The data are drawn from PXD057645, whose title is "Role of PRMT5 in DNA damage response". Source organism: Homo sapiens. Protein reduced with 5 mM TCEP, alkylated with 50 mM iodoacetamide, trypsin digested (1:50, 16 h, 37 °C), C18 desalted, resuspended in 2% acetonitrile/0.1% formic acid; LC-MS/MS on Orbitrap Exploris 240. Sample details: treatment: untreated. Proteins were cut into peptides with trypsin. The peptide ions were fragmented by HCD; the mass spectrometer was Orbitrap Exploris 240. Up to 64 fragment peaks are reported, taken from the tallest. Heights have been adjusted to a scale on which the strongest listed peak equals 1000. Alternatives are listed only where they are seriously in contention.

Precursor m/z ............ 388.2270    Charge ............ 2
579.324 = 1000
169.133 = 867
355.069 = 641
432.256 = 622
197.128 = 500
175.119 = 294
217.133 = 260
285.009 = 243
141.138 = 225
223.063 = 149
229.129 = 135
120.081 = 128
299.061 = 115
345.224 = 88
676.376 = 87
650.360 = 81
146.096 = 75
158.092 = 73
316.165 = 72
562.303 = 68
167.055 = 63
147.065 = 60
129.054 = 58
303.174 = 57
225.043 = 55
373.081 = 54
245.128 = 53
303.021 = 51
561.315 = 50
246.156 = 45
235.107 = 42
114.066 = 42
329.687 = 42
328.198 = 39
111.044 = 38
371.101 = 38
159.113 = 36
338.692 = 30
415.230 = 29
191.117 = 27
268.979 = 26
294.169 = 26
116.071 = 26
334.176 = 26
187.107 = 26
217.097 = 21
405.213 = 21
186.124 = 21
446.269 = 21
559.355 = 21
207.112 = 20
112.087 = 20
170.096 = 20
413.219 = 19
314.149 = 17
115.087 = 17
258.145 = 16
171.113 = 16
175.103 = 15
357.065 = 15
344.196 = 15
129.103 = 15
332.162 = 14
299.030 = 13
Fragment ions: imm. R-17 (112.087), imm. F (120.081), y1-17 (158.092), internal SV-28 (159.113), a2 (169.133), internal VA (171.113), y1 (175.119), internal SV (187.107), b2 (197.128), internal FS-28 (207.112), internal FS-18 (217.097), y2-17 (229.129), internal FS (235.107), y2 (246.156), internal SVA (258.145), internal FSV-18 (316.165), y3-17 (328.198), internal FSV (334.176), b3 (344.196), y3 (345.224), internal AFSV (405.213), b4-18 (413.219), y4-17 (415.230), y4 (432.256), y5-18 (561.315), y5-17 (562.303), y5 (579.324), y6 (650.360)
Candidate: [Delta:H(2)C(2)]-VAFSVAR (fair)
Observed mass: 774.439 Da